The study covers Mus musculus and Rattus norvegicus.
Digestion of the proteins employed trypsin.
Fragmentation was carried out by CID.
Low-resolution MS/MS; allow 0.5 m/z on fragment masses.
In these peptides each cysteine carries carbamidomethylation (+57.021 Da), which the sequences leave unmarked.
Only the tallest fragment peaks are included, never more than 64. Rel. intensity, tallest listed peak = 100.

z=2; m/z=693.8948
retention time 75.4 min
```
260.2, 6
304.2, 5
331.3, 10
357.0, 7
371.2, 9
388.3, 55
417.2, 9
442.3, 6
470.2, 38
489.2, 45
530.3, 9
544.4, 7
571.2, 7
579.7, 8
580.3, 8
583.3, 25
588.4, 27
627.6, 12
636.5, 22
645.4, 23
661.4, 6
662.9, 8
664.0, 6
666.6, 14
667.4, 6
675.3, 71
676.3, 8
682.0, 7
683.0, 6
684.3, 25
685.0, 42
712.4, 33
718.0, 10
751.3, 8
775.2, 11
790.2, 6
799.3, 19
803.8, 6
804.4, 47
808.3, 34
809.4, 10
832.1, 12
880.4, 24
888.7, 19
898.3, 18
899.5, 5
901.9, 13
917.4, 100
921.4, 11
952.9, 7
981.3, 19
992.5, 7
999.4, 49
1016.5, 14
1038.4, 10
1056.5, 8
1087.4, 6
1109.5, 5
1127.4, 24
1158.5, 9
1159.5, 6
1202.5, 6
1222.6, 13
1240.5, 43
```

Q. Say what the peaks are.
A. 260.2 -> y2+ | 442.3 -> y4-H2O+ | 579.7 -> y9++ | 588.4 -> y5+ | 636.5 -> y10++ or b5+ | 685.0 -> p-H2O++ | 751.3 -> y6+ | 799.3 -> b6+ | 888.7 -> y7+ | 1109.5 -> b9-H2O+ | 1127.4 -> b9+ | 1158.5 -> y9+ | 1159.5 -> y9+ isotope | 1222.6 -> b10-H2O+ | 1240.5 -> b10+

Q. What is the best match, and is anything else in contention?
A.
1. DLNRHYKTVLK (99%)

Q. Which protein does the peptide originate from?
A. Cytosolic carboxypeptidase 2 (Agbl2, Q8CDK2, Mus musculus), residues 482 to 492 (other genes whose proteins hold it: 2).

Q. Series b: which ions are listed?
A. b6, b9 and b10.